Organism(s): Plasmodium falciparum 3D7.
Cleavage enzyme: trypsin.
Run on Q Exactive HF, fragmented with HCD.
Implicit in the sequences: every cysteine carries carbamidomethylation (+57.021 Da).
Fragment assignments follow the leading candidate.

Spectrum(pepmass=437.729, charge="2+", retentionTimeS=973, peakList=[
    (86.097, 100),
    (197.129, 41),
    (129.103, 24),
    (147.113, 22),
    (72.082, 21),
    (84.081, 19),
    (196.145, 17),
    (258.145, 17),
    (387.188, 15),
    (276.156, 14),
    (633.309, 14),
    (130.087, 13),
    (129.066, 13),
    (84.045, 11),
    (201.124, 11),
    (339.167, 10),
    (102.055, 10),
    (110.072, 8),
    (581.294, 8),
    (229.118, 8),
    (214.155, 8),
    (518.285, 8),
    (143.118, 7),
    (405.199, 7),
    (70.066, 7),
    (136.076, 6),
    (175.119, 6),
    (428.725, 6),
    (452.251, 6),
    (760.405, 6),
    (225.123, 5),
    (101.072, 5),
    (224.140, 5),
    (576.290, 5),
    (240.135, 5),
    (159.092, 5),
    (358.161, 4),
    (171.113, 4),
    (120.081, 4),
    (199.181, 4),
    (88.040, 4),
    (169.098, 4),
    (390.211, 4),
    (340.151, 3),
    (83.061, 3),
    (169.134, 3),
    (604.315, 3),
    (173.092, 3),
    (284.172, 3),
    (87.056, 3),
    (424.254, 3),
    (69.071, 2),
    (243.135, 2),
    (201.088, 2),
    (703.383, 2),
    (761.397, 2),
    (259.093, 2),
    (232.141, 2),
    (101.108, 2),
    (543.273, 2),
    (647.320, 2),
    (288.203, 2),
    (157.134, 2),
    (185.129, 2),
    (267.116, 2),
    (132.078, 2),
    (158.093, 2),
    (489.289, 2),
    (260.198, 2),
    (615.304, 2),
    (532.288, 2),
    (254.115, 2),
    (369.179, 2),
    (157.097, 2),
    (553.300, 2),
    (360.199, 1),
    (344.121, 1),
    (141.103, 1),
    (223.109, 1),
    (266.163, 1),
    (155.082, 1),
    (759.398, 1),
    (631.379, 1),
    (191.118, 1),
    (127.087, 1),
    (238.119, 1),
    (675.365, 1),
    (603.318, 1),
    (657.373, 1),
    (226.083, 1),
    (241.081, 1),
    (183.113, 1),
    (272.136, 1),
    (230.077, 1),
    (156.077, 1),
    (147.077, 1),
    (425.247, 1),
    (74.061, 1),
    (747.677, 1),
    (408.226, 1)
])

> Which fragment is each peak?
m/z 84.045: imm. E-H2O
m/z 84.081: imm. K-NH3
m/z 86.097: imm. L/I
m/z 88.040: imm. D
m/z 101.072: a1
m/z 101.108: imm. K
m/z 102.055: imm. E
m/z 129.103: y1-H2O
m/z 130.087: y1-NH3
m/z 147.113: y1
m/z 201.124: int ID-CO
m/z 214.155: a2
m/z 224.140: b2-H2O
m/z 225.123: b2-NH3
m/z 229.118: int ID
m/z 241.081: int EE-H2O
m/z 243.135: int LE
m/z 258.145: y2-H2O
m/z 259.093: int EE
m/z 276.156: y2
m/z 339.167: b3-H2O
m/z 340.151: b3-NH3
m/z 358.161: int DLE
m/z 387.188: y3-H2O
m/z 405.199: y3
m/z 428.725: p-H2O^2
m/z 452.251: b4-H2O
m/z 518.285: y4
m/z 581.294: b5-H2O
m/z 615.304: y5-H2O
m/z 633.309: y5

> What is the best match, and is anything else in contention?
QIDLEEK
Estimated probability: 0.99

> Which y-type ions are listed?
y1, y2, y3, y4 and y5.

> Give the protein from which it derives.
Merozoite surface protein 1 (msp1, M1VKG0), residues 505 to 511; the same sequence is also encoded elsewhere (other genes: 7).